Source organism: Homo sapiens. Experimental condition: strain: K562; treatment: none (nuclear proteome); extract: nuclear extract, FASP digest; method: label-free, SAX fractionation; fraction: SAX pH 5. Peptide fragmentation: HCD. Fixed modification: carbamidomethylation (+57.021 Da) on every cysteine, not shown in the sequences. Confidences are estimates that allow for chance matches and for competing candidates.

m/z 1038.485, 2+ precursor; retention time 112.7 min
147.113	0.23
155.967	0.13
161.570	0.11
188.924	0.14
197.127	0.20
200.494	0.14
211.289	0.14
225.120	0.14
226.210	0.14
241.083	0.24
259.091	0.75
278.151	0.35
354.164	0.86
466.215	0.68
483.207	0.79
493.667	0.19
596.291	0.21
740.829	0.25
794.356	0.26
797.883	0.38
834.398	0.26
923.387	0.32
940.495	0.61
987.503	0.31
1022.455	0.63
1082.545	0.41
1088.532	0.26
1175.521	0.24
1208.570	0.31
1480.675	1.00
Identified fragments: y1 = 147.113; y2 = 278.151; y4 = 466.215; y7 = 794.356; y8 = 923.387; y9 = 1022.455; y14 = 1480.675; y14^2 = 740.829; b2 = 225.120; b3 = 354.164; b4 = 483.207; b5 = 596.291; b16^2 = 834.398; a2 = 197.127; int. EE-H2O = 241.083; int. EE = 259.091
Rank 1: (-17.03)-QIEELGSEGKVEEAQGMMK
How sure: confident, 99%
Modifications: cyclisation to pyroglutamate on the N-terminus
Formula: C86H142N22O33S2
Calculated mass: 2074.9551 Da
Explained intensity: 67%
Backbone bonds with an ion: 11 of 18
From protein: Luc7-like protein 3 (LUC7L3, O95232)
Residues: 142-160
Taxon: Homo sapiens
Neutral mass: 2074.955 Da
Residues the ladder does not order: Q1-I2, G6-K10, E13-Q15